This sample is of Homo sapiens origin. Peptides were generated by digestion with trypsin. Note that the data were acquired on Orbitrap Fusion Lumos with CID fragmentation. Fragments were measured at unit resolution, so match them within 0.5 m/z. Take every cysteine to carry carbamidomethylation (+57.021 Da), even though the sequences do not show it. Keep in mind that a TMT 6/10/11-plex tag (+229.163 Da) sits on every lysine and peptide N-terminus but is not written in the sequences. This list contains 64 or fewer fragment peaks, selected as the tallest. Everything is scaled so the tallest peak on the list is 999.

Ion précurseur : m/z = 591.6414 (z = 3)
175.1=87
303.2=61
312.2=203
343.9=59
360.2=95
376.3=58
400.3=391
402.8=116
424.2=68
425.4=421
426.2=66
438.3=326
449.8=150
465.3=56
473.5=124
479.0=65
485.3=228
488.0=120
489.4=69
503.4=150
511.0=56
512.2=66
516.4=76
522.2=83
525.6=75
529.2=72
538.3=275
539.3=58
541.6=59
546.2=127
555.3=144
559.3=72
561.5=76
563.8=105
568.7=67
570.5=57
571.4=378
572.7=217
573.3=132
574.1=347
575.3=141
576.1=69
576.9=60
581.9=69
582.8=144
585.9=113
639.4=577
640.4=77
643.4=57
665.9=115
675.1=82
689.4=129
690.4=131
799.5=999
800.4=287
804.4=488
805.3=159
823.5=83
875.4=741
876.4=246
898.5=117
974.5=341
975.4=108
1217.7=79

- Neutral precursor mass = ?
  By the relation M = (m/z − 1.00728) × 3, M is 1771.902 Da.

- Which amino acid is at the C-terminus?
  Arginine (R)

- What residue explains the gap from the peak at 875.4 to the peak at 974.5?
  Between the peaks lies a gap of 99.1, matching valine (V), for which the residue mass is 99.1.

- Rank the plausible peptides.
  #1 SWWDAVCTLIHR - 0.99

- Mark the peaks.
  175.1: y1 | 312.2: y2 | 425.4: y3 | 538.3: y4 | 639.4: y5 | 799.5: y6 | 400.3: y6²⁺ | 898.5: y7 | 449.8: y7²⁺ | 503.4: b2 | 689.4: b3 | 804.4: b4 | 402.8: b4²⁺ | 875.4: b5 | 438.3: b5²⁺ | 974.5: b6 | 488.0: b6²⁺ | 675.1: b9²⁺ | 479.0: b6-H2O²⁺ | 1217.7: b8-H2O | 665.9: b9-H2O²⁺ | 485.3: y8²⁺ or b2-H2O | 585.9: prec-H2O³⁺ | 426.2: y3 iso1 | 539.3: y4 iso1 | 640.4: y5 iso1 | 800.4: y6 iso1 | 805.3: b4 iso1 | 876.4: b5 iso1 | 975.4: b6 iso1

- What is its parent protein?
  RANBP2-like and GRIP domain-containing protein 1 (RGPD1, P0DJD0), residues 522 to 533; it is shared, with other genes numbering 6.

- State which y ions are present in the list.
  y1, y2, y3, y4, y5, y6 and y7.